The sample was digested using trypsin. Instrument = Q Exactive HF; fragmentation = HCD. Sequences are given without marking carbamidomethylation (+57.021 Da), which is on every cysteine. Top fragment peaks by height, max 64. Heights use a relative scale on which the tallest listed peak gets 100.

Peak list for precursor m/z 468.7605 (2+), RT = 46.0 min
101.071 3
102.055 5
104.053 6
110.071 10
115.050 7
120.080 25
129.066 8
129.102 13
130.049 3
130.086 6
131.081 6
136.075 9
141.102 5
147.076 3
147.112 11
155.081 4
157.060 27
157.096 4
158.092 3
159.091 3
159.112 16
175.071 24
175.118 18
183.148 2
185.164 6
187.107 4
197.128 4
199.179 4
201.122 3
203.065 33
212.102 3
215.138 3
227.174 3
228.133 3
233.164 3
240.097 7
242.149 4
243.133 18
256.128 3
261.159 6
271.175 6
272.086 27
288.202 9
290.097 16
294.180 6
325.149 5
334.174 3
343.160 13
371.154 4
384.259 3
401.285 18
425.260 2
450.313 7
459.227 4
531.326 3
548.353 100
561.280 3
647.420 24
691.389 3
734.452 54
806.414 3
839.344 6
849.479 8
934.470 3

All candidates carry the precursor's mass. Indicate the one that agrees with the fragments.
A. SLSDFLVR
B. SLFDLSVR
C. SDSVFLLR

C
Matching b and y ions: 3 for A, 3 for B and 9 for C.

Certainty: 99%
Peak assignments: 175.118 = y1, 288.202 = y2, 401.285 = y3, 548.353 = y4, 647.420 = y5, 734.452 = y6, 849.479 = y7, 203.065 = b2, 290.097 = b3, 158.092 = y1-NH3, 271.175 = y2-NH3, 384.259 = y3-NH3, 531.326 = y4-NH3, 272.086 = b3-H2O, 371.154 = b4-H2O, 175.071 = a2, 159.112 = int. SV-CO, 187.107 = int. SV, 199.179 = int. LL-CO, 227.174 = int. LL, 233.164 = int. FL-CO, 261.159 = int. FL, 334.174 = int. SVF, 120.080 = imm. F